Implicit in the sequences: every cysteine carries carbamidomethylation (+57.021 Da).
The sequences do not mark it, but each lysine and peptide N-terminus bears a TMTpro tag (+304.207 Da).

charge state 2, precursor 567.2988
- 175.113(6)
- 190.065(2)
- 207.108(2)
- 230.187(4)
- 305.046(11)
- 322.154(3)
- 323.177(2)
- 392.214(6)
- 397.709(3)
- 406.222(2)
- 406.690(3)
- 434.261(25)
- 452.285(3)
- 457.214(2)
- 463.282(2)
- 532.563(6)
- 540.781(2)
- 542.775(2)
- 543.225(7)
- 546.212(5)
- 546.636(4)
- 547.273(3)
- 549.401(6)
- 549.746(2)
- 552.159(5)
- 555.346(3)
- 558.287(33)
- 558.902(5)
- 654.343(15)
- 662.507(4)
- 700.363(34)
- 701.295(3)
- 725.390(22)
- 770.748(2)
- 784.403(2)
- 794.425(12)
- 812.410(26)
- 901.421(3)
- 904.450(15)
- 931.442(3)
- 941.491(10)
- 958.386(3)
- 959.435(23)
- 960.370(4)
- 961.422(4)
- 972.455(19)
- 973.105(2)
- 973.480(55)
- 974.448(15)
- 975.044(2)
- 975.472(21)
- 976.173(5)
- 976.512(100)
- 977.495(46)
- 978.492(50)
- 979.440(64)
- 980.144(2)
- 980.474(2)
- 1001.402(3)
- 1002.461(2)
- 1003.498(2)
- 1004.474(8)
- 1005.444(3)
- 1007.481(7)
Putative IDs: {"EGYASFR": "very strong, 99%"}
Backbone bonds with an ion: 6 of 6; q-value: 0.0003; Source protein: exo-alpha-sialidase (KY5_2262c, A0A291Q664); Location: 14-20; Species: Streptomyces formicae; Observed mass: 1132.583 Da; Stretches of unproven order: none
Explained peaks: 175.113 -> y(1), 322.154 -> y(5)++, 434.261 -> b(1), 463.282 -> a(2), 558.287 -> precursor-H2O++, 654.343 -> b(3), 700.363 -> y(6), 725.390 -> b(4), 794.425 -> b(5)-H2O, 812.410 -> b(5), 941.491 -> b(6)-H2O

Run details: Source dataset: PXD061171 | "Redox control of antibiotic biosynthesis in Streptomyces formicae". organism=Streptomyces formicae. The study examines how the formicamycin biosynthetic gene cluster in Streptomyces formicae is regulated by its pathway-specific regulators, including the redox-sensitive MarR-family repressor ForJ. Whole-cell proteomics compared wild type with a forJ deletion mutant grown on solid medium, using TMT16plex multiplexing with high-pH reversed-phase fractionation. The sample: material: whole-cell biomass; medium: SFM agar; time: 5 days growth. Protease used: trypsin. Which instrument and fragmentation? Orbitrap Eclipse and CID.